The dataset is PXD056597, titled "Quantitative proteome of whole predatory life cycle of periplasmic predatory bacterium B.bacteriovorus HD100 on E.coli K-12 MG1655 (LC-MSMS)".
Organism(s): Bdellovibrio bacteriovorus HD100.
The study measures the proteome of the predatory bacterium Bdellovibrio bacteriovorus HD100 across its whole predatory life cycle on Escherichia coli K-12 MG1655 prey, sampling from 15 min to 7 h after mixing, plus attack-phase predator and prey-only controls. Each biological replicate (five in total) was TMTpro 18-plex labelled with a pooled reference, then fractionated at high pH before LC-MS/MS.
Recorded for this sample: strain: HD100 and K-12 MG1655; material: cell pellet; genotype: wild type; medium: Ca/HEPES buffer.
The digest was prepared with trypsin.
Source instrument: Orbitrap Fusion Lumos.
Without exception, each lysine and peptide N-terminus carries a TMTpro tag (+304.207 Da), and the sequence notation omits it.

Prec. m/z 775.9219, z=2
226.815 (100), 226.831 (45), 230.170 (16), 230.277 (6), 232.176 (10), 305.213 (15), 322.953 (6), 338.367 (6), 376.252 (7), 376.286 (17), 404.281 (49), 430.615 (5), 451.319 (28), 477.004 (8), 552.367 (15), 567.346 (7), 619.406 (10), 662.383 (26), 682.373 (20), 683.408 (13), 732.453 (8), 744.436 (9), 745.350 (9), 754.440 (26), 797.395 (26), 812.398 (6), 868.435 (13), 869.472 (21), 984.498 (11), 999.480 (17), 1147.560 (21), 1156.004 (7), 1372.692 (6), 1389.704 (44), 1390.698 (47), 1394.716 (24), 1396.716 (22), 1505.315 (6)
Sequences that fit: {"VYDDAMTK": "99%"}
Modifications: only the fixed ones
Error: -1.0 ppm
Cleavages seen: 7 of 7
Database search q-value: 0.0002
Protein match: Mcp protein (mcp, Q6MPC5)
Location: 161-168
Precursor neutral mass: 1549.829 Da
Residues whose order the peaks leave open: none
Fragment ions:
- 305.213: whole tag
- 376.286: a1
- 404.281: b1
- 451.319: y1
- 552.367: y2
- 567.346: b2
- 682.373: b3
- 683.408: y3
- 754.440: y4
- 797.395: b4
- 868.435: b5
- 869.472: y5
- 984.498: y6
- 999.480: b6
- 1147.560: y7